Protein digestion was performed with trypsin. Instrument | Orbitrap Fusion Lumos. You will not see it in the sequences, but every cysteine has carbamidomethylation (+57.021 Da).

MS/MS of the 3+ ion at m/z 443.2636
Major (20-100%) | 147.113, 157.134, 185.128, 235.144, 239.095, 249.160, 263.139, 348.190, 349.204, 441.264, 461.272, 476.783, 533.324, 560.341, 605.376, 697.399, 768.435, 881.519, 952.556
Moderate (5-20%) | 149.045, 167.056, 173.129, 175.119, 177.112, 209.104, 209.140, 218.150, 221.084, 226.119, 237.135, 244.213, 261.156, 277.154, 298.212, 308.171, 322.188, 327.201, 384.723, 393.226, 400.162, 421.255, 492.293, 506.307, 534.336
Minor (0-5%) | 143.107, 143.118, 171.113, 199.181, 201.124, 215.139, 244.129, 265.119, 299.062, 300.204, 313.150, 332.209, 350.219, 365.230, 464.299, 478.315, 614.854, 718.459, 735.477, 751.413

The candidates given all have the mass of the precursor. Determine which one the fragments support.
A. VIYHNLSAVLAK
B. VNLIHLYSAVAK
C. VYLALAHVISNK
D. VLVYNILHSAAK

C - VYLALAHVISNK. b and y ions that find a matching peak: 5 for A, 4 for B, 16 for C and 5 for D.

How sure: confident
Fragment matches: [(235.14, "a2"), (768.44, "b7"), (185.13, "int(LA)"), (249.16, "int(YL-CO)"), (476.78, "y9++"), (348.19, "y3"), (157.13, "int(LA-CO)"), (697.40, "y6"), (263.14, "b2"), (461.27, "y4"), (349.20, "y6++"), (560.34, "b5"), (147.11, "y1"), (533.32, "y10++"), (952.56, "y9"), (881.52, "y8"), (441.26, "y8++"), (277.15, "int(YL)"), (384.72, "b7++"), (421.26, "int(LAHV)"), (298.21, "int(LAL)"), (308.17, "int(AHV)"), (261.16, "y2"), (209.10, "int(AH)"), (322.19, "int(LAH)"), (393.23, "int(ALAH)"), (237.14, "int(HV)"), (173.13, "int(IS-CO)"), (209.14, "int(HV-CO)"), (201.12, "int(IS)"), (751.41, "y7-NH3"), (350.22, "int(HVI)"), (614.85, "y11++"), (244.13, "y2-NH3")]